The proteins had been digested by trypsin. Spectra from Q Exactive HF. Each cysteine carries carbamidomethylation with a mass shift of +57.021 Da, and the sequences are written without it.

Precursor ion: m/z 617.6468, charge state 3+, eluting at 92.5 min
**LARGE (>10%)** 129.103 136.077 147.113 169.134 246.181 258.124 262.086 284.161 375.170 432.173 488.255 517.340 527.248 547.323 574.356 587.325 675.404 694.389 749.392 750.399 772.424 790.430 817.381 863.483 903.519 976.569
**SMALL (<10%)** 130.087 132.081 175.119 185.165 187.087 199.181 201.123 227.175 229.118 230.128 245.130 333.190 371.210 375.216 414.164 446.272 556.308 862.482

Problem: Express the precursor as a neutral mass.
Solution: From (m/z − 1.00728) × 3 we get 1849.919 Da.

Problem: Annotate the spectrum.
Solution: 147.11 y(1) +K, 246.18 y(2) +V, 517.34 y(5) +GTI, 574.36 y(6) +G, 675.40 y(7) +T, 790.43 y(8) +D, 903.52 y(9) +I, 262.09 b(2) +TC, 375.17 b(3) +L, 488.26 b(4) +L, 587.33 b(5) +V, 817.38 b(7) +DD, 129.10 y(1)-H2O, 130.09 y(1)-NH3, 772.42 y(8)-H2O, 199.18 int. LL-CO, 201.12 int. ID-CO, 227.18 int. LL, 229.12 int. ID, 245.13 int. MI

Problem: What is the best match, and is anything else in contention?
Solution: TCLLVDDMIDTGGTIVK (firm)

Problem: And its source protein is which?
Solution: Ribose-phosphate diphosphokinase (NMQ05_06000, A0ACD4B9B2, Microbacterium maritypicum), residues 243 to 259.

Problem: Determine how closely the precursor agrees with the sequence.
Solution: Compared with the calculated m/z (617.6461), the error amounts to +1.1 ppm.

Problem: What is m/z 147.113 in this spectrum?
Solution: The m/z 147.113 peak is y(1), meaning the last residue (K), charge 1+.

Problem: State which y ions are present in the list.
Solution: y1, y2, y5, y6, y7, y8 and y9.